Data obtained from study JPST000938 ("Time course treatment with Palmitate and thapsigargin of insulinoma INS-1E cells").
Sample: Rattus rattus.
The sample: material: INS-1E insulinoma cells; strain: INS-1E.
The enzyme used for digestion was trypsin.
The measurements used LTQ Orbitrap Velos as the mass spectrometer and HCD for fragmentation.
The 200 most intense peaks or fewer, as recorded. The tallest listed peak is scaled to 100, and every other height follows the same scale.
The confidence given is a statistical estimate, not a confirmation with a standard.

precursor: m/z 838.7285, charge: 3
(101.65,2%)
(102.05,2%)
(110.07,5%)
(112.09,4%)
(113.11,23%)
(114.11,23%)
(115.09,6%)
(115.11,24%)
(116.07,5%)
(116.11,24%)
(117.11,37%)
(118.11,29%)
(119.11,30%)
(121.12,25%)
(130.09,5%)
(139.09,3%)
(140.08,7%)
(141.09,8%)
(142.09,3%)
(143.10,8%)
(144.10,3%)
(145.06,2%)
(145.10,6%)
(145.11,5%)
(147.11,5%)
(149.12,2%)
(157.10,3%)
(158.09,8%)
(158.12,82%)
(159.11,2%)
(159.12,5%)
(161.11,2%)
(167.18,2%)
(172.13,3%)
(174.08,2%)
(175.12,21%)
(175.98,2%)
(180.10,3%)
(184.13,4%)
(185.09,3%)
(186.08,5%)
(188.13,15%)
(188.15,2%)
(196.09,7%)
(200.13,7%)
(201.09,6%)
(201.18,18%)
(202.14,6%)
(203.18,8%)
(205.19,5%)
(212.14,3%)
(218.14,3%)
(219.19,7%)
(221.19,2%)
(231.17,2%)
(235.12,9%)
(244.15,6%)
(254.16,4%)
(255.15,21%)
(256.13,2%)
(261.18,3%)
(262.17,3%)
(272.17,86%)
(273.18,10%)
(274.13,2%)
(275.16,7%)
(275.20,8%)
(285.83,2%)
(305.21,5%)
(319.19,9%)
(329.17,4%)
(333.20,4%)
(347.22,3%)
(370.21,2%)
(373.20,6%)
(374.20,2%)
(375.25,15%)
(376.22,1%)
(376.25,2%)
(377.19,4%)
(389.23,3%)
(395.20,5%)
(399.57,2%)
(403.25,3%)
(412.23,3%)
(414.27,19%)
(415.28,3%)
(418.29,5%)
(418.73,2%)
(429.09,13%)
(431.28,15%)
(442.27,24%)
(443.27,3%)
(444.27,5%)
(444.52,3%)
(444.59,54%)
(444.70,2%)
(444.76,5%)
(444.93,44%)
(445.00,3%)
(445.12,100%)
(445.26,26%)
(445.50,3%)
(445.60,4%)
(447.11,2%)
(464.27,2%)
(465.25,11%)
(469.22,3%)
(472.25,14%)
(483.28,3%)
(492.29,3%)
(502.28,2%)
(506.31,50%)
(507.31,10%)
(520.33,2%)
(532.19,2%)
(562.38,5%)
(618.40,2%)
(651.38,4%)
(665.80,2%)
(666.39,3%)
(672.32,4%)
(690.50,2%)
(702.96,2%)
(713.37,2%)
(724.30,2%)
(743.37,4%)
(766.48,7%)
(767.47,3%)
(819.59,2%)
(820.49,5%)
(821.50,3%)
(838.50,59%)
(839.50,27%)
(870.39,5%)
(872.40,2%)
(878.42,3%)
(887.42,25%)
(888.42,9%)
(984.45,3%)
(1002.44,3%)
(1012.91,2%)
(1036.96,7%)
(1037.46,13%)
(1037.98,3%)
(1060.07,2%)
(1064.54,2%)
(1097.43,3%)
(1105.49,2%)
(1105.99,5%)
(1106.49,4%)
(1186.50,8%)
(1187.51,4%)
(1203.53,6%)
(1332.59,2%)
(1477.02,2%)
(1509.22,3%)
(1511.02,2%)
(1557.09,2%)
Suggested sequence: (itraq8)-HPSARAEEEGGSDGSAAEAEPR [confident]
Molecular formula: C94[13C]7H160N33[15N]O41; Protein: Eukaryotic translation initiation factor 3 subunit B (Eif3b, Q4G061); Residues: 103-124; Order taken from the database: P2-E8, G14-S15, A17-E18, A19-E20
Peak assignments:
y1+ 175.12
y2+ 272.17
y4+ 472.25
y6+ 672.32
y7+ 743.37
y9+ 887.42
y10+ 1002.44
y13+ 1203.53
y14+ 1332.59
y21++ 1036.96
b1+ 442.27
b11++ 713.37
y1-NH3+ 158.09
y2-H2O+ 254.16
y2-NH3+ 255.15
y9-NH3+ 870.39
y10-H2O+ 984.45
y13-NH3+ 1186.50
b5-NH3++ 418.73
a1+ 414.27
int PSA 256.13
int PSAR 412.23
immonium E 102.05
immonium H 110.07
immonium R-NH3 112.09
intact tag 305.21
tag reporter 113.11
tag reporter 114.11
tag reporter 115.11
tag reporter 116.11
tag reporter 117.11
tag reporter 118.11
tag reporter 119.11
tag reporter 121.12
y2+ 13C 273.18
a1+ 13C 415.28
b1+ 13C 443.27
y9+ 13C 888.42
y21++ 13C 1037.46
y13-NH3+ 13C 1187.51